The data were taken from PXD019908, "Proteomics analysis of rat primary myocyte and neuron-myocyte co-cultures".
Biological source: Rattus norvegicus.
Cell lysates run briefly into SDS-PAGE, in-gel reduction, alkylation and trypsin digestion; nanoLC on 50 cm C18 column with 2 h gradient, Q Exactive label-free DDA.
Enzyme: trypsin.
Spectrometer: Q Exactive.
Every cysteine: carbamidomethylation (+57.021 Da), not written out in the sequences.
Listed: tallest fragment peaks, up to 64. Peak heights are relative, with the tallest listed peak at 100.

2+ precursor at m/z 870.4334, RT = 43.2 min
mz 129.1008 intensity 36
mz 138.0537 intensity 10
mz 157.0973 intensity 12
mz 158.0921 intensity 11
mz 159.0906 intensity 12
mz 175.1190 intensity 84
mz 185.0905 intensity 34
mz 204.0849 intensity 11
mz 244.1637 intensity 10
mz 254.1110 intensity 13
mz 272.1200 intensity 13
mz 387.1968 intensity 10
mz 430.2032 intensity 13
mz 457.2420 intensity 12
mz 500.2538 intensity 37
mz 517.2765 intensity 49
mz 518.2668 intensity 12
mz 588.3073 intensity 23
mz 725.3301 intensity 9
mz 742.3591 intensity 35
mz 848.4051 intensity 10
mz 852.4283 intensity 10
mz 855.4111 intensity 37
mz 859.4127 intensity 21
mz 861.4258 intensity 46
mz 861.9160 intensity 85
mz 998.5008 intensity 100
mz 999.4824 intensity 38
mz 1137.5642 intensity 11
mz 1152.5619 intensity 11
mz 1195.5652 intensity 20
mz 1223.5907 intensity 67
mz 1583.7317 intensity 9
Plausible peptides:
1) SPSWQRPNQAAPSTGR 0.90
PTMs: none
Formula: C73H114N26O24
Error: +1.3 ppm
Share of listed intensity explained: 72%
Bonds covered: 6 of 15
Protein: PDZ and LIM domain protein 5 (Pdlim5, Q62920)
Location: 355-370
Organism: Rattus norvegicus
Observed mass: 1738.852 Da
Stretches of unproven order: S1-P2, W4-R6, P7-A10, P12-G15
Peak labels:
- 157.0973: a2
- 158.0921: y1-17
- 159.0906: W immonium
- 175.1190: y1
- 185.0905: b2
- 254.1110: b3-18
- 272.1200: b3
- 500.2538: y5-17
- 517.2765: y5
- 588.3073: y6
- 725.3301: b6-17
- 742.3591: b6
- 861.4258: parent-18^2+
- 861.9160: parent-17^2+
- 998.5008: y10
- 1137.5642: y11-17
- 1152.5619: b10
- 1223.5907: b11